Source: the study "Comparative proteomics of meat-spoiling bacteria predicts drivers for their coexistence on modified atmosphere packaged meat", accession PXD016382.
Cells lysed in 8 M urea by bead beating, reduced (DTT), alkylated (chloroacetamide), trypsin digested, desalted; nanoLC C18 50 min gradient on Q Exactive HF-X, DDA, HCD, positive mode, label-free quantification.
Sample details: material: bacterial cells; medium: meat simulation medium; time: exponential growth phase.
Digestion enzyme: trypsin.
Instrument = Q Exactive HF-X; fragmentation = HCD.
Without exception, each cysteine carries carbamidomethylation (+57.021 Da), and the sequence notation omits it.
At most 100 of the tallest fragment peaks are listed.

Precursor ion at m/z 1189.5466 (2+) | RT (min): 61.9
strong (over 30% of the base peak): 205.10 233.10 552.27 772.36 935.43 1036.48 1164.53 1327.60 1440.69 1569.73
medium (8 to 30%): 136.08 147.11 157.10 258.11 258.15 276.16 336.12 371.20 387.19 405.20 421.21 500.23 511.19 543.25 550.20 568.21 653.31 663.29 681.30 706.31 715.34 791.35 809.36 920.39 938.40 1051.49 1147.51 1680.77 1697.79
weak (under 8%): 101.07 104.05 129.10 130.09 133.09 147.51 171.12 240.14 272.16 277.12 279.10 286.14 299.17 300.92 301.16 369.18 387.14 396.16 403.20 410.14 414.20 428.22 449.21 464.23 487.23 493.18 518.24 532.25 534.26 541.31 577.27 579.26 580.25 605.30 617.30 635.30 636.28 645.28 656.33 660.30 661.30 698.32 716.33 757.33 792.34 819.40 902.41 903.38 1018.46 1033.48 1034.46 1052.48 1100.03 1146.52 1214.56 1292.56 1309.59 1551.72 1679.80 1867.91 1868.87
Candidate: TMYDGLQEIYQTYGYFEEK 99%
Elemental formula: C109H152N22O36S
Monoisotopic mass: 2377.0460 Da
Precursor error: +13.7 ppm
Intensity explained: 82%
Backbone bonds with an ion: 17 of 18
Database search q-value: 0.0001
Stretches of unproven order: T1-M2
Ions assigned:
- imm Q, 101.07
- imm M, 104.05
- y1-H2O, 129.10
- y1-NH3, 130.09
- imm Y, 136.08
- y1, 147.11
- int. GL, 171.12
- a2, 205.10
- b2, 233.10
- int. QE, 258.11
- y2-H2O, 258.15
- y2, 276.16
- int. FE, 277.12
- int. YD, 279.10
- int. DGL, 286.14
- int. GLQ, 299.17
- int. YDG, 336.12
- int. LQE, 371.20
- y3-H2O, 387.19
- b3, 396.16
- y3, 405.20
- int. MYD, 410.14
- int. DGLQ, 414.20
- int. GLQE, 428.22
- int. YDGL, 449.21
- b4-H2O, 493.18
- b4, 511.19
- y4-H2O, 534.26
- b5-H2O, 550.20
- y4, 552.27
- b5, 568.21
- a6, 653.31
- b6-H2O, 663.29
- b6, 681.30
- y5, 715.34
- y6, 772.36
- b7-H2O, 791.35
- b7-NH3, 792.34
- b7, 809.36
- b8-H2O, 920.39
- y7, 935.43
- b8, 938.40
- y8-H2O, 1018.46
- b9-H2O, 1033.48
- b9-NH3, 1034.46
- y8, 1036.48
- b9, 1051.49
- y9-H2O, 1146.52
- y9-NH3, 1147.51
- y9, 1164.53
- b10, 1214.56
- y10-H2O, 1309.59
- y10, 1327.60
- y11, 1440.69
- y12-H2O, 1551.72
- y12, 1569.73
- y13-NH3, 1680.77
- y13, 1697.79
- y15, 1867.91